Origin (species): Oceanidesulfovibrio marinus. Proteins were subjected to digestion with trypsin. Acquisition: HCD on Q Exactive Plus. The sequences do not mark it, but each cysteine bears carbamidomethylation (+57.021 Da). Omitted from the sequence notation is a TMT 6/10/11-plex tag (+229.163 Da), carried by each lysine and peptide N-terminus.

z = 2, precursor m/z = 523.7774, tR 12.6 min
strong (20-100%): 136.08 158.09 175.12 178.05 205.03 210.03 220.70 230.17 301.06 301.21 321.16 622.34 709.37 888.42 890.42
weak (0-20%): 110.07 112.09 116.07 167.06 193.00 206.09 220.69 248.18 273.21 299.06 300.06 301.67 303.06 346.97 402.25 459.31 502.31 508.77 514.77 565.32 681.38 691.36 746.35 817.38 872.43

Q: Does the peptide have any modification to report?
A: Negative.

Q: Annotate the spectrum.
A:
* 175.12 = y1
* 746.35 = y6
* 301.21 = b1
* 402.25 = b2
* 565.32 = b3
* 622.34 = b4
* 709.37 = b5
* 872.43 = b6
* 158.09 = y1-NH3
* 321.16 = y2-NH3
* 691.36 = b5-H2O
* 273.21 = a1
* 681.38 = a5
* 514.77 = prec-H2O^2
* 112.09 = imm R-NH3
* 136.08 = imm Y
* 230.17 = tag ion

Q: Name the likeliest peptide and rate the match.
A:
1. ATYGSYR - near certain